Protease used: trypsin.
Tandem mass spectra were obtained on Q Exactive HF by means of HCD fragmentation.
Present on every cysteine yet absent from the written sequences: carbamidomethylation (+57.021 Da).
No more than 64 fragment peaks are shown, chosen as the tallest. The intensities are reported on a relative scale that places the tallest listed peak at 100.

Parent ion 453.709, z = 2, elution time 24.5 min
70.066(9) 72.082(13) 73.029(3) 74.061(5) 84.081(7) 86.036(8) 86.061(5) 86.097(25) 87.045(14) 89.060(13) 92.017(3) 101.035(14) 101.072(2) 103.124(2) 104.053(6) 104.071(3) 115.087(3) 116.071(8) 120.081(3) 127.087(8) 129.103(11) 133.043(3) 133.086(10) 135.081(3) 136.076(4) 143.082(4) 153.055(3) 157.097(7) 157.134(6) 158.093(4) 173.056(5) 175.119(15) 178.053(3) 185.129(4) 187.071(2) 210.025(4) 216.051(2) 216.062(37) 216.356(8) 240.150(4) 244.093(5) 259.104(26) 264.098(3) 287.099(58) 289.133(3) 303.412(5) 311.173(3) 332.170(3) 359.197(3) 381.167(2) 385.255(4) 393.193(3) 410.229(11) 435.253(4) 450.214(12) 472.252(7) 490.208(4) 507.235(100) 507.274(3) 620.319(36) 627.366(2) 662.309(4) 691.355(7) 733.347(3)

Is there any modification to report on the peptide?
Yes, list carbamylation on the N-terminus.

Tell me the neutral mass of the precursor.
(m/z − 1.00728) × 2 = 905.403 Da.

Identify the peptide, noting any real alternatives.
* (carb)-GDALGGSMR 0.85

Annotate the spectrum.
175.12: y1 | 393.19: y3 | 450.21: y4 | 507.24: y5 | 620.32: y6 | 691.36: y7 | 101.04: b1 | 216.06: b2 | 287.10: b3 | 158.09: y1-NH3 | 289.13: y2-NH3 | 490.21: y5-NH3 | 259.10: a3 | 157.13: internal AL-CO | 185.13: internal AL | 187.07: internal DA | 86.10: immonium L/I | 104.05: immonium M

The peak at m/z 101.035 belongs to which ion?
The peak at m/z 101.035 is the ion b1, which here means the first residue (G), charge 1+.